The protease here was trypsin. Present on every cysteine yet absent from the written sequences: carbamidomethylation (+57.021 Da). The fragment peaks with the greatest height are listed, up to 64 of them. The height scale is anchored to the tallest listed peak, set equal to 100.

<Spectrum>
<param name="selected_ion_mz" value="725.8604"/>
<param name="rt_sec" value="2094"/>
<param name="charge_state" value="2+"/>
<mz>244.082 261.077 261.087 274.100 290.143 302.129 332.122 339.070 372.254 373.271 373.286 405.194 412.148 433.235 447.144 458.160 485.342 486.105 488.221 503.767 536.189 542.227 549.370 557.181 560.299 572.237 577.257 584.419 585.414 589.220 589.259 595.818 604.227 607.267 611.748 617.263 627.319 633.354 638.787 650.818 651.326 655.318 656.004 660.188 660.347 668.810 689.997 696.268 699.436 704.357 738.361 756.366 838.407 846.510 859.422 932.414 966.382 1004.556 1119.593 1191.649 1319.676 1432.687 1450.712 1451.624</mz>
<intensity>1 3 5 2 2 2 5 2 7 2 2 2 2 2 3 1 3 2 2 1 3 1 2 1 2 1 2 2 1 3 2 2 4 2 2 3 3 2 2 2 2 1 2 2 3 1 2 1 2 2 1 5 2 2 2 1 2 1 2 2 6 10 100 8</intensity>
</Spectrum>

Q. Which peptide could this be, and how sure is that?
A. MEADGTFDVLPKK
P(correct): 99%

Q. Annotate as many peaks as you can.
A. 261.087 [b2], 332.122 [b3], 372.254 [y3], 447.144 [b4], 485.342 [y4], 560.299 [y10++], 584.419 [y5], 595.818 [y11++], 651.326 [y12-H2O++], 660.347 [y12++], 699.436 [y6], 846.510 [y7], 966.382 [b9], 1004.556 [y9], 1119.593 [y10], 1319.676 [y12], 1450.712 [precursor]

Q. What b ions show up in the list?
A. b2, b3, b4 and b9.

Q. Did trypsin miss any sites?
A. 1: after K12.

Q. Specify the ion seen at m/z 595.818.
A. m/z 595.818 corresponds to y11++, i.e. the last 11 residues (ADGTFDVLPKK), charge 2+.